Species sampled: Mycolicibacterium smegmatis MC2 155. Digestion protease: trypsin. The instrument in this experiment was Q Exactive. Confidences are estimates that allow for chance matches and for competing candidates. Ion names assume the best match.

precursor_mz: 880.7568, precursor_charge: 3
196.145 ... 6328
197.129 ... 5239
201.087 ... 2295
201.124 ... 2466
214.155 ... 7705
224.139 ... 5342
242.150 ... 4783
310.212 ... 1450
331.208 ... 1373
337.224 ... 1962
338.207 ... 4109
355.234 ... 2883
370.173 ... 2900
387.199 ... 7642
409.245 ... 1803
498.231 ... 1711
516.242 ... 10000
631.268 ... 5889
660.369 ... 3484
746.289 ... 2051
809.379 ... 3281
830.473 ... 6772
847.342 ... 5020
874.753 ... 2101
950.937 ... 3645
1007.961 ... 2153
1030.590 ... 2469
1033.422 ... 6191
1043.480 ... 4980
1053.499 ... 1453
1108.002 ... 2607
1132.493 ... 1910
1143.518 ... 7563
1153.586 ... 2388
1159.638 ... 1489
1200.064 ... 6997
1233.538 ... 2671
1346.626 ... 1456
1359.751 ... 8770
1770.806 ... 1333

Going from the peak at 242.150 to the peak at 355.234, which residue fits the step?
The gap amounts to 113.084; the matching residue is leucine or isoleucine (L/I) at residue mass 113.084.

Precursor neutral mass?
2639.249 Da, calculated as (m/z − 1.00728) × 3.

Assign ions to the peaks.
ion	m/z
y3	387.199
y4	516.242
y5	631.268
y6	746.289
y7	847.342
y8	1033.422
y9	1132.493
y10	1233.538
y11	1346.626
y13²⁺	809.379
y16²⁺	950.937
y17²⁺	1007.961
y18²⁺	1043.480
y19²⁺	1108.002
y20²⁺	1143.518
y21²⁺	1200.064
b2	242.150
b3	355.234
y3-NH3	370.173
y4-H2O	498.231
b2-H2O	224.139
b3-H2O	337.224
b3-NH3	338.207
b4-NH3	409.245
a2	214.155
precursor-H2O³⁺	874.753
int. AE	201.087
int. TV	201.124

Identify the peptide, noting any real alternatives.
QLIAEANPADRDITVWTDDEPDR (very strong, 99%)

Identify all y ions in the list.
y3, y4, y5, y6, y7, y8, y9, y10, y11, y13, y16, y17, y18, y19, y20 and y21.

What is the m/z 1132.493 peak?
The peak at m/z 1132.493 is the ion y9, which here means the last 9 residues (VWTDDEPDR), charge 1+.